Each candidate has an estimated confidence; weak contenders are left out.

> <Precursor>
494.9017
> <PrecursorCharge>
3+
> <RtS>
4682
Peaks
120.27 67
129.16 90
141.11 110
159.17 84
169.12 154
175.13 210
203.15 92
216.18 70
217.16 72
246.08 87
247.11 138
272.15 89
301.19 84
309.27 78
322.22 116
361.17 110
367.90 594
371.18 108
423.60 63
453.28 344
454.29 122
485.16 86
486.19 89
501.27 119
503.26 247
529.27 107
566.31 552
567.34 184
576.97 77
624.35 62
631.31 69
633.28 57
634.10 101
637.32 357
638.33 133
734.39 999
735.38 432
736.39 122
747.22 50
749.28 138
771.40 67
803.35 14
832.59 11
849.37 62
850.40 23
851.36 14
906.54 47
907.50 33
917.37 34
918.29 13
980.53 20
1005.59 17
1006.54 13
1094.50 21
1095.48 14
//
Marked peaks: 175.13 -> y_1+; 322.22 -> y_2+; 453.28 -> y_3+; 566.31 -> y_4+; 637.32 -> y_5+; 734.39 -> y_6+; 367.90 -> y_6++; 849.37 -> y_7+; 980.53 -> y_8+; 1094.50 -> y_9+; 203.15 -> b_2+; 503.26 -> b_5+; 749.28 -> b_7+; 423.60 -> b_8++; 917.37 -> b_9+; 272.15 -> b_3-H2O+; 371.18 -> b_4-H2O+; 485.16 -> b_5-H2O+; 486.19 -> b_5-NH3+; 361.17 -> a_4+; 120.27 -> F immonium; 454.29 -> y_3+ M+1; 567.34 -> y_4+ M+1; 638.33 -> y_5+ M+1; 735.38 -> y_6+ M+1; 850.40 -> y_7+ M+1; 918.29 -> b_9+ M+1; 1095.48 -> y_9+ M+1
Peptide call: MASVNMDPALMFR, high
Modifications: none
Chemical formula: C63H103N17O18S3
Monoisotopic mass: 1481.6829 Da
Matched intensity: 73%
Observed mass: 1481.683 Da
Residues whose order the peaks leave open: M1-A2, S3-V4

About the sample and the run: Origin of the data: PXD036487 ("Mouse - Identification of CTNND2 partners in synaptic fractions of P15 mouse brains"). Species of origin: Mus musculus. Recorded for this sample: strain: Swiss; material: brain synaptic membrane fraction; time: postnatal day 15. Proteolytic enzyme: trypsin. Instrument = Orbitrap Fusion; fragmentation = HCD. Fragment tolerance: 0.5 m/z.